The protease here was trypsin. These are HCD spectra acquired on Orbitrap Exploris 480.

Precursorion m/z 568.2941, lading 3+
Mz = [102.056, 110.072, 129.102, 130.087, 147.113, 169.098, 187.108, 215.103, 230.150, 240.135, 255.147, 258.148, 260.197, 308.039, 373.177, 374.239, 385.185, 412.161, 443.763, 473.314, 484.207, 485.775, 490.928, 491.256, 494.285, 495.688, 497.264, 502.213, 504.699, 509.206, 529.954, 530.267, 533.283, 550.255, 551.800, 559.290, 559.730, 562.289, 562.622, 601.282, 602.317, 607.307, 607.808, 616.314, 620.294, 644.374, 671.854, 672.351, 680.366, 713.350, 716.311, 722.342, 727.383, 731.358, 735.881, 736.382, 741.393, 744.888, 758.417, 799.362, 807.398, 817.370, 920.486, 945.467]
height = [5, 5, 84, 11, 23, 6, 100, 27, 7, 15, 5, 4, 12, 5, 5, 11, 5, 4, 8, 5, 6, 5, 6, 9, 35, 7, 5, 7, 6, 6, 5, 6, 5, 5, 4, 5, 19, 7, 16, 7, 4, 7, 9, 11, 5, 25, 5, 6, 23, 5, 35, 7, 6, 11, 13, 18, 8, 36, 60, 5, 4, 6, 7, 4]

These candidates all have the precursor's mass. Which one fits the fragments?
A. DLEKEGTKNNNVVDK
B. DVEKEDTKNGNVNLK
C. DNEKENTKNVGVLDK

Pick B, DVEKEDTKNGNVNLK.

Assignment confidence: 99%
Annotated peaks:
  102.056 Imm-E
  129.102 y1-H2O
  130.087 y1-NH3
  147.113 y1
  187.108 a2
  215.103 b2
  230.150 internal-TK
  260.197 y2
  374.239 y3
  385.185 internal-NGNV
  443.763 y8++
  473.314 y4
  485.775 y9-NH3++
  494.285 y9++
  502.213 internal-EKED
  529.954 y14+++
  550.255 b10-NH3++
  551.800 y10++
  562.289 precursor-H2O+++
  562.622 precursor-NH3+++
  601.282 b5
  607.808 y11-NH3++
  616.314 y11++
  644.374 y6
  671.854 y12-NH3++
  672.351 y12-NH3++ iso1
  680.366 y12++
  716.311 b6
  722.342 b13++
  735.881 y13-H2O++
  736.382 y13-NH3++
  741.393 y7-NH3
  744.888 y13++
  758.417 y7